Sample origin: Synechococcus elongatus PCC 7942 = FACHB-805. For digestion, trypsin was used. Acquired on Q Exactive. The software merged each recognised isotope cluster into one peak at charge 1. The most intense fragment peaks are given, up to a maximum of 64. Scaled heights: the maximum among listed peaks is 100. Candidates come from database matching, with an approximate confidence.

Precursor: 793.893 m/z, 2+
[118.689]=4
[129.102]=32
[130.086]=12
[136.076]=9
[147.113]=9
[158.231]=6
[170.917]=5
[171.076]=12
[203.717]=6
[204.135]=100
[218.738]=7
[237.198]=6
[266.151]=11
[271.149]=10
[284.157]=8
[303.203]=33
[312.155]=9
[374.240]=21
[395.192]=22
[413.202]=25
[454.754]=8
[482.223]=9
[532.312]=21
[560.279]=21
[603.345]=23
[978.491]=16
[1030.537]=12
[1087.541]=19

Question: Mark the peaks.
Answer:
* 129.102 = y1-H2O
* 130.086 = y1-NH3
* 147.113 = y1
* 171.076 = a2
* 204.135 = y2
* 284.157 = a3
* 303.203 = y3
* 312.155 = b3
* 374.240 = y4
* 395.192 = b4-H2O
* 413.202 = b4
* 482.223 = b5-H2O
* 532.312 = y6
* 603.345 = y7
* 1030.537 = y11
* 1087.541 = y12

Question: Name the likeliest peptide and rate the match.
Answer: [-17.0265]-QSLTSGGNQQASAAVGK
Conf.: confident, 99%

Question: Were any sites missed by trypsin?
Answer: No missed sites.

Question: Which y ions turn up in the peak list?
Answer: y1, y2, y3, y4, y6, y7, y11 and y12.